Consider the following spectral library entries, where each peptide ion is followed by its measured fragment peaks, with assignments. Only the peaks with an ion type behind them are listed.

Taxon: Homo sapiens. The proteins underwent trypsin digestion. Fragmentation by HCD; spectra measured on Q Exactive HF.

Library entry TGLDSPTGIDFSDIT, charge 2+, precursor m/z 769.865
{102.056, 14%} <y1-H2O>
{120.066, 36%} <y1>
{120.081, 100%} <Imm-F>
{131.082, 3%} <a2>
{159.077, 16%} <b2>
{215.139, 13%} <y2-H2O>
{233.149, 24%} <y2>
{238.120, 3%} <int(PTG-H2O)>
{254.150, 4%} <b3-H2O>
{256.129, 6%} <int(PTG)>
{272.161, 15%} <b3>
{286.139, 20%} <int(GLD)>
{316.151, 13%} <int(LDS)>
{330.165, 4%} <y3-H2O>
{332.123, 24%} <int(DFS-H2O)>
{343.160, 8%} <int(SPTG)>
{350.134, 24%} <int(DFS)>
{369.179, 4%} <b4-H2O>
{369.214, 18%} <int(PTGI)>
{387.186, 21%} <b4>
{456.210, 16%} <b5-H2O>
{465.161, 33%} <int(DFSD)>
{474.220, 18%} <b5>
{484.241, 39%} <int(PTGID)>
{553.263, 16%} <b6-H2O>
{571.275, 25%} <b6>
{654.309, 13%} <b7-H2O>
{672.318, 13%} <b7>
{679.297, 3%} <y6-H2O>
{711.332, 17%} <b8-H2O>
{729.347, 18%} <b8>
{814.427, 5%} <a9>
{824.415, 23%} <b9-H2O>
{842.423, 35%} <b9>
{939.447, 5%} <b10-H2O>
{957.450, 35%} <b10>
{1104.526, 9%} <b11>
{1288.573, 5%} <b13-H2O>
{1306.583, 13%} <b13>
Assignment confidence: 99%

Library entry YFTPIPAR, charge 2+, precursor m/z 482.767
{112.087, 1%} <Imm-R-NH3>
{120.081, 63%} <Imm-F>
{136.076, 100%} <Imm-Y>
{158.093, 2%} <y1-NH3>
{169.097, 4%} <int(PA)>
{171.113, 5%} <int(TP-CO)>
{175.119, 27%} <y1>
{181.097, 8%} <int(TP-H2O)>
{183.149, 14%} <int(PI-CO)>
{199.108, 5%} <int(TP)>
{211.144, 6%} <int(PI)>
{221.129, 4%} <int(FT-CO)>
{249.124, 8%} <int(FT)>
{277.176, 10%} <y5++>
{283.144, 85%} <a2>
{294.181, 3%} <int(TPI-H2O)>
{311.139, 26%} <b2>
{312.192, 2%} <int(TPI)>
{318.695, 9%} <y6-H2O++>
{325.198, 3%} <y3-H2O>
{326.182, 22%} <y3-NH3>
{327.699, 1%} <y6++>
{343.209, 60%} <y3>
{392.230, 6%} <y7-H2O++>
{412.186, 4%} <b3>
{456.293, 15%} <y4>
{536.319, 3%} <y5-NH3>
{553.346, 86%} <y5>
{636.384, 1%} <y6-H2O>
{637.367, 1%} <y6-NH3>
{654.394, 40%} <y6>
{783.447, 2%} <y7-H2O>
{801.462, 7%} <y7>
Assignment confidence: 99%